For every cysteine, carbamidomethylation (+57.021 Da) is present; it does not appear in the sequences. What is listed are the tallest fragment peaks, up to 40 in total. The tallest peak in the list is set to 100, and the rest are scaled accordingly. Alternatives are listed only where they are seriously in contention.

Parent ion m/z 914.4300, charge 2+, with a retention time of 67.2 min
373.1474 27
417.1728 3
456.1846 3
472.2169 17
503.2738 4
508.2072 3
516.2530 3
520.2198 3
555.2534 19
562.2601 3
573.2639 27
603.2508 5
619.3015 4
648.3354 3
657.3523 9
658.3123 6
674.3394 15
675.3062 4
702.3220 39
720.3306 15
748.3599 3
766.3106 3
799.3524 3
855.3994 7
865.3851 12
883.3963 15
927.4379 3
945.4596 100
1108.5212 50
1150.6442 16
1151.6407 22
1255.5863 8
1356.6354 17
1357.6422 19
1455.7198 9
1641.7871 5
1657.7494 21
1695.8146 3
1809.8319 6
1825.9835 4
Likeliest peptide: DAWVTFYPTQDQQTK
Chance of being right: 99%
Lower-ranked matches: -
Chemical formula: C83H118N20O27
Monoisotopic mass: 1826.8475 Da
Share of listed intensity explained: 71%
Cleavages seen: 7 of 14
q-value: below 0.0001
Measured neutral mass: 1826.845 Da
Fragment annotation: 619.3015 y5, 945.4596 y8, 1108.5212 y9, 1255.5863 y10, 1356.6354 y11, 1641.7871 y13, 373.1474 b3, 472.2169 b4, 573.2639 b5, 720.3306 b6, 883.3963 b7, 555.2534 b5-H2O, 702.3220 b6-H2O, 865.3851 b7-H2O, 855.3994 a7, 1357.6422 y11 13C

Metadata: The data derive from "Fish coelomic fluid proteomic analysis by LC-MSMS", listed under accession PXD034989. Protein digestion was performed with trypsin. Instrument of acquisition: timsTOF Pro.